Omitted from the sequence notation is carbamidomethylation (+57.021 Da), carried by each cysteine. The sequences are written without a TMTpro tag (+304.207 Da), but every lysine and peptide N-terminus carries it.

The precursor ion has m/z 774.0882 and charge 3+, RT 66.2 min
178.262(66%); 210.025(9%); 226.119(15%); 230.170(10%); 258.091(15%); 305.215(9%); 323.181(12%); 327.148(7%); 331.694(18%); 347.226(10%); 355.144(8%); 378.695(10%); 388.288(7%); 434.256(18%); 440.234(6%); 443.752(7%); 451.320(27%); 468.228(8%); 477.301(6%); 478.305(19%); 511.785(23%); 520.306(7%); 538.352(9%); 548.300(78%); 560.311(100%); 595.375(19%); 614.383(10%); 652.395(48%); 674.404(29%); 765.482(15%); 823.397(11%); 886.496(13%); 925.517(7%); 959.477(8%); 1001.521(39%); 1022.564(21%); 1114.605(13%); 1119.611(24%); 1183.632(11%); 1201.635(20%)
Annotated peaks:
ion	m/z
y1+ +K	451.32
y2+ +S	538.35
y3+ +G	595.38
y4+ +G	652.40
y5+ +L	765.48
y6+ +C	925.52
y7+ +P	1022.56
y7++	511.79
y8+ +P	1119.61
y8++	560.31
b1+ +E	434.26
b2+ +N	548.30
b5+ +PQL	886.50
b6+ +D	1001.52
b7+ +I	1114.61
b8+ +S	1201.64
b8-H2O+	1183.63
a2+	520.31
int(PQ)	226.12
int(PC)	258.09
int(PPC)	355.14
int(PPCL)	468.23
intact tag	305.22
Best hit: ENPQLDISPPCLGGSK
Posterior probability: 99%
Molecular formula: C88[13C]14H168N22[15N]4O32S
Calculated mass: 2319.2390 Da
Cleavages seen: 13 of 15
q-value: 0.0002
Source protein: BolA-like protein 1 (Bola1, Q9D8S9)
Location: 116-131
Species: Mus musculus
Neutral mass: 2319.243 Da

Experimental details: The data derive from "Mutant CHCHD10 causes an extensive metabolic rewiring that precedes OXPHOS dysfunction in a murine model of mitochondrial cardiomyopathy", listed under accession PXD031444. Biological source: Mus musculus. Conditions of this sample: material: heart. The proteins had been digested by trypsin. Instrument = Orbitrap Fusion Lumos; fragmentation = HCD.